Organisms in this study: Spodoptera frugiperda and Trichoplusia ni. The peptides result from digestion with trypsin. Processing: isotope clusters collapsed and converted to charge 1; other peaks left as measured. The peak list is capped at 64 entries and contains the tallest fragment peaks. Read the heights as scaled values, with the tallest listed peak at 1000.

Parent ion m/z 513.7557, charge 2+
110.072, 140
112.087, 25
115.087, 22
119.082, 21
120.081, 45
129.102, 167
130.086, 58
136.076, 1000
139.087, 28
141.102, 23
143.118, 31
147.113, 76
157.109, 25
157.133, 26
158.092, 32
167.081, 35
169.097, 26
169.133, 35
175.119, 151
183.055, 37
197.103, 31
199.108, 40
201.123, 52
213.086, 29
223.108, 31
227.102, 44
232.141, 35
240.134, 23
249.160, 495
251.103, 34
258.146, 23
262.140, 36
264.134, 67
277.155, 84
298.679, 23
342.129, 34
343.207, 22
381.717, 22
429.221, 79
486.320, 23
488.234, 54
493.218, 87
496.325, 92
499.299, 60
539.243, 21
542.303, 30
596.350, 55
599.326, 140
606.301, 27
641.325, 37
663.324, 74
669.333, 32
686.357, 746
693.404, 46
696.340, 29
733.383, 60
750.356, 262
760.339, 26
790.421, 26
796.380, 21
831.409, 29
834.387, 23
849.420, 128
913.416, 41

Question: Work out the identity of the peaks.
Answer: 175.119 = y1 +R, 232.141 = y2 +G, 493.218 = y4 +NM(ox), 606.301 = y5 +L, 663.324 = y6 +G, 750.356 = y7 +S, 913.416 = y8 +Y, 277.155 = b2 +LY, 157.109 = y1-H2O, 158.092 = y1-NH3, 429.221 = y4-CH4SO, 542.303 = y5-CH4SO, 599.326 = y6-CH4SO, 686.357 = y7-CH4SO, 849.420 = y8-CH4SO, 834.387 = b8-H2O, 249.160 = a2, 223.108 = YS-CO internal, 240.134 = SGL-H2O internal, 251.103 = YS internal, 258.146 = SGL internal, 112.087 = immonium R-NH3, 136.076 = immonium Y

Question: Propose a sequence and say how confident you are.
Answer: LYSGLNM(ox)GR
ID confidence: almost certain, 99%

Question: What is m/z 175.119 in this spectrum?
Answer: The peak at m/z 175.119 comes from y1, that is, the last residue (R), charge 1+.